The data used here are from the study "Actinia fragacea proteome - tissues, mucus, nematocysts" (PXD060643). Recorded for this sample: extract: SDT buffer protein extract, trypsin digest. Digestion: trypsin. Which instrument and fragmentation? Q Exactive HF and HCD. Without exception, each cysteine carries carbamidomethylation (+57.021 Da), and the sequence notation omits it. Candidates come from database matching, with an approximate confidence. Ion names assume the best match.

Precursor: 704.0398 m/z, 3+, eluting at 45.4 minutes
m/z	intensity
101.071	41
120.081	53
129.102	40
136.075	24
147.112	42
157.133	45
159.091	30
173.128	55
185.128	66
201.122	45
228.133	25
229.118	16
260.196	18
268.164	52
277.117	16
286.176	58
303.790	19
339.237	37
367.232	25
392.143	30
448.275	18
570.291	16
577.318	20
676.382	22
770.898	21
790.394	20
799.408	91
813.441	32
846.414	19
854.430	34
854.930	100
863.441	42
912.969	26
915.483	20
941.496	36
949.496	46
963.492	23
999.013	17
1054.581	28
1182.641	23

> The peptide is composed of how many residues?
Length: 19 residues.

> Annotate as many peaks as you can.
- y1, 147.112
- y2, 260.196
- y4, 448.275
- y5, 577.318
- y6, 676.382
- y7, 813.441
- y8, 941.496
- y9, 1054.581
- y10, 1182.641
- y13^2+, 770.898
- y14^2+, 799.408
- y15^2+, 863.441
- y16^2+, 912.969
- y17^2+, 963.492
- y18^2+, 999.013
- b2, 185.128
- b3, 286.176
- y1-18, 129.102
- y14-18^2+, 790.394
- y15-18^2+, 854.430
- y15-17^2+, 854.930
- b3-18, 268.164
- b4-18, 367.232
- a2, 157.133
- internal-TV-28, 173.128
- internal-TV, 201.122
- internal-VQ, 228.133
- internal-VE, 229.118
- Q immonium, 101.071

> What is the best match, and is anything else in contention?
IATVQGTQEQIQHVESTIK
How sure: very high, 99%

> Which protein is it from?
Far upstream element-binding protein 3-like isoform X1 (LOC116290080, A0A6P8H924, Actinia tenebrosa), residues 350 to 368.